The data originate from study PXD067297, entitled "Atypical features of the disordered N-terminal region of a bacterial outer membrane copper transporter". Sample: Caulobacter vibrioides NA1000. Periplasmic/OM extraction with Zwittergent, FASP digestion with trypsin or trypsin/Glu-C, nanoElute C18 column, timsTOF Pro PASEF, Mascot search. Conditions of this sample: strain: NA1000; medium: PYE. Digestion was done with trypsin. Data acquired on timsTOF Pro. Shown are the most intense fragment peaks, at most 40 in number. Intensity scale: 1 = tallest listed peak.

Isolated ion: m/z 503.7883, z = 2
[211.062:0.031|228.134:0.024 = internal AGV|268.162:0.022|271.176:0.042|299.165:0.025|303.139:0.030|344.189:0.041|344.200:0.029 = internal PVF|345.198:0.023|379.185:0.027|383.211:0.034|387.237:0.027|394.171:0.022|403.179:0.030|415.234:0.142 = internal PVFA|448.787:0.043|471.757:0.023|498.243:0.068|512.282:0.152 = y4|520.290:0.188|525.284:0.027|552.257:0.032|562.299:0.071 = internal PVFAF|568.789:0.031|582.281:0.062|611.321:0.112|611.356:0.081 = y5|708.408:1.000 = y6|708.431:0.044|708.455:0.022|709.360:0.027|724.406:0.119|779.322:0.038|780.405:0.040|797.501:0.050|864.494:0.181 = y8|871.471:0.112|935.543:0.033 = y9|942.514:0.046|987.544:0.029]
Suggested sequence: AAGVPVFAFK
Confidence in the match: secure
Chemical formula: C50H75N11O11; Mass error: -2.7 ppm; Protein's organism: Caulobacter vibrioides; Residues the ladder does not order: G3-V4, F7-K10